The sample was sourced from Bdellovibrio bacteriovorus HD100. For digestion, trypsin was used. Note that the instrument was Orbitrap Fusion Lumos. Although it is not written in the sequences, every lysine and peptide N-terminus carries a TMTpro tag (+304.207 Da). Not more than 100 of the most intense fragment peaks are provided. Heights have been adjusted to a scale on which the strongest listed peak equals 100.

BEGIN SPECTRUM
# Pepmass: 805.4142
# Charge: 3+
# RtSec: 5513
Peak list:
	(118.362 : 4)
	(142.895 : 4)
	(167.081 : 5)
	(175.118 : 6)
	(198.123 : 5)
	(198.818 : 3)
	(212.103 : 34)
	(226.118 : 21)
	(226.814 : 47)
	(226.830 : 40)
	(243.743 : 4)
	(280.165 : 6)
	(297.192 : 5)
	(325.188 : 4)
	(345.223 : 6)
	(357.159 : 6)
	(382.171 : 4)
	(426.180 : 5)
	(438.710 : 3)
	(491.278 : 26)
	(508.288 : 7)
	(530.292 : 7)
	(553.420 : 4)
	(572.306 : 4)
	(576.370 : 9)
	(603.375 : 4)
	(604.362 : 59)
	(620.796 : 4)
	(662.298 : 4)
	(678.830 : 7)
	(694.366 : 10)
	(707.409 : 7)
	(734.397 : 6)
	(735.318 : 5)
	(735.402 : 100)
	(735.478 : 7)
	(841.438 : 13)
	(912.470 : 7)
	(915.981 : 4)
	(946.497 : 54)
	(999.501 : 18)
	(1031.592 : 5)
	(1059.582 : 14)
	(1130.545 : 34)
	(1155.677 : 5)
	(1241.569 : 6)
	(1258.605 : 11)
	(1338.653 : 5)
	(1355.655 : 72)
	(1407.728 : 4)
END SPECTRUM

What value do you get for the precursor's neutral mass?
The expression (m/z − 1.00728) × 3 evaluates to 2413.221 Da.

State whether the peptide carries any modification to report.
No, there is none to report.

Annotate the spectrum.
175.118 (y1); 198.123 (PQ-CO internal); 212.103 (PN internal); 226.118 (PQ internal); 325.188 (PNI internal); 345.223 (y3); 357.159 (PQM internal); 491.278 (b2); 508.288 (y4); 576.370 (a3); 604.362 (b3); 620.796 (y10-H2O 2+); 662.298 (PQMSAF internal); 694.366 (y5); 707.409 (a4); 735.402 (b4); 841.438 (y6); 912.470 (y7); 946.497 (b6); 999.501 (y8); 1031.592 (a7); 1059.582 (b7); 1130.545 (y9); 1241.569 (y10-NH3); 1258.605 (y10); 1355.655 (y11)

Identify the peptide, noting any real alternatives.
GEIMPNIPQMSAFWYAVR - secure

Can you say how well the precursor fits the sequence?
Computed m/z 805.4155, giving -1.6 ppm error.

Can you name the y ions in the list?
y1, y3, y4, y5, y6, y7, y8, y9, y10 and y11.

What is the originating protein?
Maltose/maltodextrin-binding periplasmic protein (malE, P0AEX9, Escherichia coli), residues 353 to 370.